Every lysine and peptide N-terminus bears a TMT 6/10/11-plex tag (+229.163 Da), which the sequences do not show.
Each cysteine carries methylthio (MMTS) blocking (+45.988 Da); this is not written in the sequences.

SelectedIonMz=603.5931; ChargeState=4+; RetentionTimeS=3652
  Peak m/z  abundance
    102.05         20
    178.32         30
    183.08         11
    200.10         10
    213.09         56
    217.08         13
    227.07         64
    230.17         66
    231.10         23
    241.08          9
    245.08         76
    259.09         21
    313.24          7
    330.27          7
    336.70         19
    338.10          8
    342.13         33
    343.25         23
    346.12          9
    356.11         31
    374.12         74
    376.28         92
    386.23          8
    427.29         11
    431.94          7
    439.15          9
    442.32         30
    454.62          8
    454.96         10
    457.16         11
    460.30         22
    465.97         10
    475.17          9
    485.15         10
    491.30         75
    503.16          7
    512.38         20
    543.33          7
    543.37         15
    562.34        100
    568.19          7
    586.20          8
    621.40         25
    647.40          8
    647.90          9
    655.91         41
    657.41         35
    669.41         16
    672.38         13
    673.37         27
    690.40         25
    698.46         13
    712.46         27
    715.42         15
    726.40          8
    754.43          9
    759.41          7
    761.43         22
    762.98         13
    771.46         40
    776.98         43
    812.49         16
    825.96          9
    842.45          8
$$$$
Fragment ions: {"E immonium": 102.05, "internal AQ": 200.10, "cleaved tag": 230.17, "y4-18^2": 336.70, "b1": 343.25, "y1": 376.28, "b2": 442.32, "y2": 491.30, "b3": 543.37, "y3": 562.34, "b7^2": 621.40, "b8-98^2": 655.91, "b4": 657.41, "y4-17": 673.37, "y4": 690.40, "b9-98^2": 712.46, "y9-98^2": 715.42, "b5-17": 754.43, "y5": 761.43, "b5": 771.46, "b10-98^2": 776.98, "b11-98^2": 812.49, "b10^2": 825.96}
Leading candidate: IVTNNLKS[Phospho]LEAQADK (confidence 99%)
Elemental formula: C94[13C]12H183N23[15N]3O34P | Explained intensity: 52% | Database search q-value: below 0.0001 | Species: Mus musculus | Observed mass: 2410.343 Da

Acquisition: The sample was sourced from Mus musculus. The sample: strain: C57BL/6J; material: quadriceps muscle; extract: TiO2 phosphopeptide enrichment (acetyl-lysine flow-through); sex: male; mixed groups: young, aged, aged + Corylin, pooled reference. Enzymatic digestion was performed using trypsin. Instrument of acquisition: Orbitrap Fusion Lumos.